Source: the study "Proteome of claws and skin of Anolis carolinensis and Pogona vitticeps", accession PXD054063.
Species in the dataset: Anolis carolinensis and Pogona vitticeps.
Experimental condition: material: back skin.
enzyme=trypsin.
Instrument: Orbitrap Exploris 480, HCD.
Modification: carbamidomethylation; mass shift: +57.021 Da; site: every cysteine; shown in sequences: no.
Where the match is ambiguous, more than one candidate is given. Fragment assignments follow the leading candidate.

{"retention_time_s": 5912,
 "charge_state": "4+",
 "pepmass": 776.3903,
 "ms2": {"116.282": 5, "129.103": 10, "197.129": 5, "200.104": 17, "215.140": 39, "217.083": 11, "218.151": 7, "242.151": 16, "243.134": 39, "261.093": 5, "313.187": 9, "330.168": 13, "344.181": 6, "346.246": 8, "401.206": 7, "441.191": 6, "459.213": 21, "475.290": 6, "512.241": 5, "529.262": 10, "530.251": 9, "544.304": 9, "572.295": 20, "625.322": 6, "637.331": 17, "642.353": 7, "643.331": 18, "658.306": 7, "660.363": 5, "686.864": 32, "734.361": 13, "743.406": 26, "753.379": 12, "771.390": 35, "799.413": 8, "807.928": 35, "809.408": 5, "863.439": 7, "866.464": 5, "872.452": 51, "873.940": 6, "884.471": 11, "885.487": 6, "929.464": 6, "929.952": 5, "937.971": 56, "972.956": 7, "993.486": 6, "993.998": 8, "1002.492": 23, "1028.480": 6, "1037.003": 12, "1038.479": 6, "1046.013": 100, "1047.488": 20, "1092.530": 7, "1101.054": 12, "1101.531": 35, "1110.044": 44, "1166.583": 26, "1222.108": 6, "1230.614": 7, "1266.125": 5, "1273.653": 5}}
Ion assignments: y1-H2O 129.103 | int AQ 200.104 | a2 215.140 | int TD 217.083 | y2 218.151 | int QI 242.151 | b2 243.134 | int EM 261.093 | int IAQ 313.187 | int TDI 330.168 | b3 344.181 | y3 346.246 | int TDIA 401.206 | b4 459.213 | y4 475.290 | a5 544.304 | b5 572.295 | b6-H2O 625.322 | y11²⁺ 637.331 | b6 643.331 | y12²⁺ 686.864 | y13²⁺ 743.406 | b7-H2O 753.379 | b7 771.390 | y14-NH3²⁺ 799.413 | y14²⁺ 807.928 | y15-H2O²⁺ 863.439 | b8-H2O 866.464 | y15²⁺ 872.452 | b8 884.471 | y16-NH3²⁺ 929.464 | y16²⁺ 937.971 | y17-H2O²⁺ 993.486 | y17²⁺ 1002.492 | y18-H2O²⁺ 1037.003 | y18²⁺ 1046.013 | y19-NH3²⁺ 1101.531 | y19²⁺ 1110.044 | y20²⁺ 1166.583 | y21-NH3²⁺ 1222.108 | y21²⁺ 1230.614 | y22²⁺ 1266.125 | y11 1273.653
Peptide: LETDIAQIQSEMEEIVQEARNAEEKAK
Posterior probability: 99%
Close rivals: none in contention
Elemental formula: C129H216N36O50S
Monoisotopic mass: 3101.5187 Da
Precursor mass error: +4.3 ppm
Explained intensity: 84%
Cleavages seen: 18 of 26
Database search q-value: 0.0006
Source protein: Myosin-4-like (LOC110075078, A0A6J0SZ37)
Location: 1733-1759
Organism: Pogona vitticeps
Measured neutral mass: 3101.532 Da
Order not fixed by the main ion series: L1-E2, Q17-E23, A26-K27